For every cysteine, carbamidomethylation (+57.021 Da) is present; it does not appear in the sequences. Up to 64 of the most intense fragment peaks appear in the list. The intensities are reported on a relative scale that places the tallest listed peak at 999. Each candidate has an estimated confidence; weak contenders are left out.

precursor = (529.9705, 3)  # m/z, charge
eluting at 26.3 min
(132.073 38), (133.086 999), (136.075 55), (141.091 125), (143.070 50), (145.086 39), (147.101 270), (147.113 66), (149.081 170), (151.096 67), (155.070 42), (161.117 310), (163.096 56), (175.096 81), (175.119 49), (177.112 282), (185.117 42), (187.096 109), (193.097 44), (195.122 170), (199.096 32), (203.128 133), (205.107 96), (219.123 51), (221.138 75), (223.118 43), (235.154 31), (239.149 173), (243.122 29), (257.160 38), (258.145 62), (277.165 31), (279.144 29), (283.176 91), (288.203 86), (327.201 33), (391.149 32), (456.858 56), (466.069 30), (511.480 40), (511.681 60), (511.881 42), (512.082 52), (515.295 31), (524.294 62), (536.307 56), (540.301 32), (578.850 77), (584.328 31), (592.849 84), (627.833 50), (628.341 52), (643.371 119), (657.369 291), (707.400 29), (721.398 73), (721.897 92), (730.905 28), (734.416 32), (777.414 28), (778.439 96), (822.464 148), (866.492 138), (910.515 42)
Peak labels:
y1: 147.113
y2-H2O: 257.160
y2-NH3: 258.145
p-NH3+++: 524.294
b9++: 536.307
b10++: 592.849
y12-H2O++: 707.400
b12++: 721.398
b12++ iso1: 721.897
b7-NH3: 866.492
Peptide call: RASWRIITSIEQK (fairly confident, 90%)
Modified residues: none; Chemical formula: C70H118N22O20; Theoretical neutral mass: 1586.8893 Da; Mass error: +0.2 ppm; Matched intensity: 12%; Bond coverage: 3 of 12; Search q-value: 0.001; Precursor neutral mass: 1586.890 Da

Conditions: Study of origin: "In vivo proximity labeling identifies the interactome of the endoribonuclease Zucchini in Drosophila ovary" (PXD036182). Organism(s): Drosophila melanogaster. The sample: material: ovary; extract: streptavidin-enriched biotinylated peptides. The peptides result from digestion with trypsin. How were the spectra acquired? On Orbitrap Eclipse, using HCD.